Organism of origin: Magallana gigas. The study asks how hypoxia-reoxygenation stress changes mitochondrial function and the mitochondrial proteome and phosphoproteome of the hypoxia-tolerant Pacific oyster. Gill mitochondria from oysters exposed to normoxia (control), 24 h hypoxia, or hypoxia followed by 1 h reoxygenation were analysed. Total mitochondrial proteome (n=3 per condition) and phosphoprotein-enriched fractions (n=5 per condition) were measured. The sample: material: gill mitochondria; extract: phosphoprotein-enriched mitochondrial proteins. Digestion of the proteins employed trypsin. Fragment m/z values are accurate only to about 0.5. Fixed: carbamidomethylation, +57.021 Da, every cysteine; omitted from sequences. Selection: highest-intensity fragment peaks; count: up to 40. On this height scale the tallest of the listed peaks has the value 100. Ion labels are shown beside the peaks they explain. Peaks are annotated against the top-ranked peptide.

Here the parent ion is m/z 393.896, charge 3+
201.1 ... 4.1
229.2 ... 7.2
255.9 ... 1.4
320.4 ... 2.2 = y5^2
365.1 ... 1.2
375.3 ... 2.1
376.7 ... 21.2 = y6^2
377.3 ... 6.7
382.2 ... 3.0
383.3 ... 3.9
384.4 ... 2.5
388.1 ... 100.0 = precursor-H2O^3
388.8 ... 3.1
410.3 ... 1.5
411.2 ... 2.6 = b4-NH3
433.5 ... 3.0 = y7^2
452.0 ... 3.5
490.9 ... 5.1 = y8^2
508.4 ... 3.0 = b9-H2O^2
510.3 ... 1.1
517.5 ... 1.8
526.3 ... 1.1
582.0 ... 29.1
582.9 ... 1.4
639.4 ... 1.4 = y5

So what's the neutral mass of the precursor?
M = (m/z − 1.00728) × 3 = 1178.666 Da.

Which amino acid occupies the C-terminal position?
Lysine (K).

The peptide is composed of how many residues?
10 amino acid residues.

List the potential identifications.
QADIIEHLIK
Certainty: confident

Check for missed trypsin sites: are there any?
None.

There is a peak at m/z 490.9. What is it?
The peak at m/z 490.9 is the ion y8^2, which here means the last 8 residues (DIIEHLIK), charge 2+.

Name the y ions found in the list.
y5, y6, y7 and y8.